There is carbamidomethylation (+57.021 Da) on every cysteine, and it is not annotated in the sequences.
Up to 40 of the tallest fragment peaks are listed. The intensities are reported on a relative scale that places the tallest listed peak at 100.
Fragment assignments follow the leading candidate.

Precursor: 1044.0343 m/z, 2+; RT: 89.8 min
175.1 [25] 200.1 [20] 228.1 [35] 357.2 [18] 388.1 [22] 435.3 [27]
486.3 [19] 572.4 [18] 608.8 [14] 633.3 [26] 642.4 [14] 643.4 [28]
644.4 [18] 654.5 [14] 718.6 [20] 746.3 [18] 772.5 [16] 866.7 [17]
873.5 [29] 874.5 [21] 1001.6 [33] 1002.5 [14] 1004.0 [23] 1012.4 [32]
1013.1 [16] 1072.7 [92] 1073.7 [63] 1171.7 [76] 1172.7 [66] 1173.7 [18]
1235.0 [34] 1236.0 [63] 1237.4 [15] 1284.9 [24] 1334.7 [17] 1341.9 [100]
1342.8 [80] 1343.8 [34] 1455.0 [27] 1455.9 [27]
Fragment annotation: 175.1 y1, 435.3 y3, 572.4 y4, 643.4 y5, 772.5 y6, 873.5 y7, 1001.6 y8, 1072.7 y9, 1171.7 y10, 1284.9 y11, 1341.9 y12, 1455.0 y13, 228.1 b2, 357.2 b3, 486.3 b4, 633.3 b5, 746.3 b6, 200.1 a2, 1002.5 y8 iso1, 1073.7 y9 iso1, 1172.7 y10 iso1, 1342.8 y12 iso1, 1455.9 y13 iso1
Suggested sequence: NLEEM(+15.99)IGIVAQTEAHFIR
Estimated probability: 0.99
Chemical formula: C91H147N25O29S
Calculated monoisotopic mass: 2086.0517 Da
Precursor mass error: +1.1 ppm
Matched intensity: 69%
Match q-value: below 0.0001
Protein: Myosin-B/C (O00936)
Residues: 658-675
Taxon: Toxoplasma gondii

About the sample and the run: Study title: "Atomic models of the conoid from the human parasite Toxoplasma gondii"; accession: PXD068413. Source species: Toxoplasma gondii. Enzyme: trypsin. Which instrument? Orbitrap Eclipse. Fragment tolerance: 0.5 m/z.